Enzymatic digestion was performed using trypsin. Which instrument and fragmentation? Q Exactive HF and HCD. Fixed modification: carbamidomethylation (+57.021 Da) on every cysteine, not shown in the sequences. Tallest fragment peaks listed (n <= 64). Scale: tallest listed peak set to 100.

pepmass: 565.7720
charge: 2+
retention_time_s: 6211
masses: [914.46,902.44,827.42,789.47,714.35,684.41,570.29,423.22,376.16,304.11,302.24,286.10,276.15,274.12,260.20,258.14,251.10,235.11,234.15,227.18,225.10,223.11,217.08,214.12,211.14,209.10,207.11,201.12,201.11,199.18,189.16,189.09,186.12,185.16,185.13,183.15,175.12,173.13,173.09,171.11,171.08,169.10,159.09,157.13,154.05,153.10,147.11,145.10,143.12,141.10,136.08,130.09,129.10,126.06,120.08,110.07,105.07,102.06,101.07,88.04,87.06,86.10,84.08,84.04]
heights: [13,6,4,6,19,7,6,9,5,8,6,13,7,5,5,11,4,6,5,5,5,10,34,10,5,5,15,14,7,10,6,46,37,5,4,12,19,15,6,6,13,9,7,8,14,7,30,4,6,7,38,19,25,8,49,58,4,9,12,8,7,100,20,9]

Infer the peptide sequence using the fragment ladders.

In neutral form, the 2+ precursor at m/z 565.7720 has a mass of 1129.529 Da.

y ladder from the C-terminus, baseline water + proton = 19.018:
y1 147.11: +128.09 = K
y2 276.15: +129.04 = E
y3 423.22: +147.07 = F
y4 570.29: +147.07 = F
y6 714.35: +144.06 = a gap consistent with G + S
y7 827.42: +113.07 = L/I
y8 914.46: +87.04 = S
Last y ion to whole peptide (MH+): 216.08 = a gap consistent with D + T, or E + S

b series read N-terminus first; origin at a proton (1.007):
b2 217.08: +216.07 = a gap consistent with D + T, or E + S
b3 304.11: +87.03 = S

Result: <216.07>SL<144.06>FFEK, incomplete where a mass is shown. L = Leu or Ile.

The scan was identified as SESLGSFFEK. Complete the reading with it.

216.07: SE, 216.075 by calculation
144.06: GS, 144.053 by calculation
Total: 1129.529 Da calculated, 1129.529 Da from the precursor.

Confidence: high, 99%
Interpreted peaks: [(84.04, "Imm-E-H2O"), (84.08, "Imm-K-NH3"), (86.10, "Imm-L/I"), (102.06, "Imm-E"), (120.08, "Imm-F"), (129.10, "y1-H2O"), (130.09, "y1-NH3"), (143.12, "int LG-CO"), (147.11, "y1"), (171.11, "int LG"), (173.13, "int SL-CO"), (189.09, "a2"), (201.12, "int SL"), (207.11, "int SF-CO"), (217.08, "b2"), (235.11, "int SF"), (258.14, "y2-H2O"), (276.15, "y2"), (286.10, "b3-H2O"), (304.11, "b3"), (423.22, "y3"), (570.29, "y4"), (714.35, "y6"), (827.42, "y7"), (914.46, "y8")]